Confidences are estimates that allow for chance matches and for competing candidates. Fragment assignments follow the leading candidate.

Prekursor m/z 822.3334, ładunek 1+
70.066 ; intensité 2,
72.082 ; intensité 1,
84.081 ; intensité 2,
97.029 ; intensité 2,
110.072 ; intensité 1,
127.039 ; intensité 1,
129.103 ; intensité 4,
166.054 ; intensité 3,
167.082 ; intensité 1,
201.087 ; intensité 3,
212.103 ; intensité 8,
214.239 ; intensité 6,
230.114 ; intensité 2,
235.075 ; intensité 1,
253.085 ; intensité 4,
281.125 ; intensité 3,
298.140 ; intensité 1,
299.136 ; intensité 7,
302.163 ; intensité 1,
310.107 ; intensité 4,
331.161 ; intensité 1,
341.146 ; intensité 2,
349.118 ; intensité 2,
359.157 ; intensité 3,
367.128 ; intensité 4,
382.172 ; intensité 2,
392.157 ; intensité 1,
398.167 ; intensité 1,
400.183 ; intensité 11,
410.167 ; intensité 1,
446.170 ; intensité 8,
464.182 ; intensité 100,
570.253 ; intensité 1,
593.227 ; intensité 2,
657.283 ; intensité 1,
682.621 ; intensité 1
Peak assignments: Imm-P (70.066), y1+ (166.054), int AE (201.087), int PGG (212.103), b3+ (230.114), y2-H2O+ (235.075), y2+ (253.085), int AEP (298.140), int PGGS (299.136), y3+ (310.107), a4+ (331.161), b4-H2O+ (341.146), y4-H2O+ (349.118), b4+ (359.157), y4+ (367.128), y5-CH4SO+ (400.183), y5-H2O+ (446.170), y5+ (464.182), b7+ (570.253), y6+ (593.227), b8+ (657.283)
Sequences that fit: {"GTAEPGGSM(+15.99)": "near certain, 99%"}
Modified residues: oxidation on M9
Calculated monoisotopic mass: 821.3225 Da
Mass error: +4.4 ppm
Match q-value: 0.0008
Source protein: Smoothelin (SMTN, P53814)
Location: 449-457
Order not shown by the fragments: G1-A3

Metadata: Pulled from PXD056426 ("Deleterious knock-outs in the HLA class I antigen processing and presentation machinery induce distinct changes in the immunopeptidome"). The sample material stems from Homo sapiens. Sample conditions: strain: HAP1; material: cultured cells; extract: HLA class I immunopeptides (W6/32 immunoprecipitation). The peptides were measured without protease digestion. Peptides were fragmented with HCD and the spectra were recorded on Q Exactive HF.